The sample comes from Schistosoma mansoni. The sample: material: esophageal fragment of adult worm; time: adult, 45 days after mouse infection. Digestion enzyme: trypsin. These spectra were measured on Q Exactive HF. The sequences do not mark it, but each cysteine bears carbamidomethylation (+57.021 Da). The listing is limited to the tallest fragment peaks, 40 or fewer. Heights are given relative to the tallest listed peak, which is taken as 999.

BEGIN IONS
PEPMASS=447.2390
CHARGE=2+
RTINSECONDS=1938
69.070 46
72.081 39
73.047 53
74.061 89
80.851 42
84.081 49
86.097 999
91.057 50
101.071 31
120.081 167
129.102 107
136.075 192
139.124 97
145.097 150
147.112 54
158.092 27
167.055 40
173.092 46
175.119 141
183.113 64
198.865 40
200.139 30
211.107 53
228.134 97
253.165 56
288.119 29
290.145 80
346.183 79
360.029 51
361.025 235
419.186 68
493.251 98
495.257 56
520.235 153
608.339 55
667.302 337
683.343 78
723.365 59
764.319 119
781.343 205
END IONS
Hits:
- INEFGVSK	0.80
Matched peaks: imm. V (72.081) | imm. K-NH3 (84.081) | imm. L/I (86.097) | imm. F (120.081) | y1-H2O (129.102) | y1 (147.112) | a2 (200.139) | b2-NH3 (211.107) | b2 (228.134)
Likely interfering peptide: INFTEDR/2 at m/z 447.72, with y1 (175.119) | y2 (290.145) | y3 (419.186) | y4 (520.235) | y5 (667.302) | y6 (781.343)